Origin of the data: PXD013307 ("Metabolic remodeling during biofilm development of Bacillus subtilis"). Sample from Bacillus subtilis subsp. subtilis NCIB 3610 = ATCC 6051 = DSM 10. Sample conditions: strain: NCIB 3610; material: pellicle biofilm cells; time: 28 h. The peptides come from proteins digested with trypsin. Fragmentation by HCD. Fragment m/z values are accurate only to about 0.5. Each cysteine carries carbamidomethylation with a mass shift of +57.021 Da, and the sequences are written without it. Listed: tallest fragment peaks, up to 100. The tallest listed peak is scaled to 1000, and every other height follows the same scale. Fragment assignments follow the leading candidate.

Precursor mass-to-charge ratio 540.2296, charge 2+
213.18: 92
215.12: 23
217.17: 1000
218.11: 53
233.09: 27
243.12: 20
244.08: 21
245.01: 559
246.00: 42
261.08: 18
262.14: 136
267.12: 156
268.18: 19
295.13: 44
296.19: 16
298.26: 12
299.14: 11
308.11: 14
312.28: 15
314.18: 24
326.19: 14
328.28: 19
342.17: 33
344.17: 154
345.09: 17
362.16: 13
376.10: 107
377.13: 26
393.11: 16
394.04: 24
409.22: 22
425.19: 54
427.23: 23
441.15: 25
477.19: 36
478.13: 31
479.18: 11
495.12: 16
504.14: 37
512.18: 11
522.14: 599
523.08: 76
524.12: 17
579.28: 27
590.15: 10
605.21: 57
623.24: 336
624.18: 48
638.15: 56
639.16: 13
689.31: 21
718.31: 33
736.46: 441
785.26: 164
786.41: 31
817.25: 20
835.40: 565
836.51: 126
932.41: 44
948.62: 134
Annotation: 262.14 (y2) | 377.13 (y3) | 638.15 (y5) | 785.26 (y6) | 932.41 (y7) | 295.13 (b2) | 244.08 (y2-18) | 425.19 (b3-17) | 267.12 (a2) | 639.16 (y5 13C) | 786.41 (y6 13C)
Interpretation: FFFCTDDK (confidence 0.99)
Calculated monoisotopic mass: 1078.4430 Da; Matched intensity: 13%; Cleavages seen: 5 of 7; Protein match: Adenine deaminase (adeC, P39761); Location: 265-272; Taxon: Bacillus subtilis; Neutral mass: 1078.445 Da; Order not shown by the fragments: C4-T5, D7-K8